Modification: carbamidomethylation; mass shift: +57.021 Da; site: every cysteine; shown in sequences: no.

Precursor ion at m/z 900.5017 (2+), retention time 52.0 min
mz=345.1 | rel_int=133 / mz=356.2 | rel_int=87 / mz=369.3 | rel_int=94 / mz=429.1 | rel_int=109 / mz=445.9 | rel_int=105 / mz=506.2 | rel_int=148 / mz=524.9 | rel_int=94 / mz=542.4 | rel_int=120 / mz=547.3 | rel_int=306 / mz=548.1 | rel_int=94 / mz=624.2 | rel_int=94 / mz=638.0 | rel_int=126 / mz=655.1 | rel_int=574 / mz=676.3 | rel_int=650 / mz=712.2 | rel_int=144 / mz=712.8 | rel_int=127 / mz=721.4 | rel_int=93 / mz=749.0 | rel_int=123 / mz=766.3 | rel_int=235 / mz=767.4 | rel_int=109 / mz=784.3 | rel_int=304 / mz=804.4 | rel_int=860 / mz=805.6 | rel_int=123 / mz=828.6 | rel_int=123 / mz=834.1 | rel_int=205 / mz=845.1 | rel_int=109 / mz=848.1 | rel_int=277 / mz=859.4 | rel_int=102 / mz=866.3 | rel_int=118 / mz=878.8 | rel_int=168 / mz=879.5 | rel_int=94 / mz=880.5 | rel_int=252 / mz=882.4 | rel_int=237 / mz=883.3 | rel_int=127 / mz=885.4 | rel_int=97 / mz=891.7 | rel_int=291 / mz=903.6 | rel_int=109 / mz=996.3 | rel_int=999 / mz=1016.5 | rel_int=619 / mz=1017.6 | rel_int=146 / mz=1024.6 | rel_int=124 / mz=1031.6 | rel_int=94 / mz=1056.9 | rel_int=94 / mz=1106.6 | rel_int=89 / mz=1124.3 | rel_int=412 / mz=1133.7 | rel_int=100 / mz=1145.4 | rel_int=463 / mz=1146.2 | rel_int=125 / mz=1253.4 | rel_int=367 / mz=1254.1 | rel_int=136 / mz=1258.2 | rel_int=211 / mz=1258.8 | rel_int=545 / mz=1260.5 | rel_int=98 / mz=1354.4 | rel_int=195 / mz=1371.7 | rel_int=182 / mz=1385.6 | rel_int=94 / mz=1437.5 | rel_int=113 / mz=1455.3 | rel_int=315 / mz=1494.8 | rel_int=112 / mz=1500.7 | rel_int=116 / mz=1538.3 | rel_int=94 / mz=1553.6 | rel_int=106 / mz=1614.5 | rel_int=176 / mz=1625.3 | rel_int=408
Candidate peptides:
1. GKNELLELVQETTGLR | 99%
Modified residues: none | Error: +5.5 ppm | Matched intensity: 59% | Cleavages seen: 11 of 15 | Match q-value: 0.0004 | Species: Trichococcus patagoniensis | Neutral mass: 1798.989 Da
Fragment annotation:
345.1	y3
429.1	b4 or y4-17
445.9	y4
524.9	b5-17
547.3	y5
638.0	b6-17
655.1	b6
676.3	y6
766.3	b7-18
767.4	b7-18 M+1
784.3	b7
804.4	y7
805.6	y7 M+1
996.3	b9
1016.5	y9
1017.6	y9 M+1
1124.3	b10
1145.4	y10
1253.4	b11
1258.8	y11
1354.4	b12
1371.7	y12
1437.5	b13-18
1500.7	y13
1614.5	y14

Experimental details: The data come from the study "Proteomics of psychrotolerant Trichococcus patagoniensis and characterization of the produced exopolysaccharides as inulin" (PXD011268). organism=Trichococcus patagoniensis. Conditions of this sample: strain: DSM 18806T; material: cells; treatment: growth at 30 °C; extract: French press lysate, in-gel tryptic digest; fraction: gel slice c. Enzymatic digestion was performed using trypsin. The instrument was LTQ Orbitrap, and the fragmentation method was CID. Fragments were measured at unit resolution, so match them within 0.5 m/z.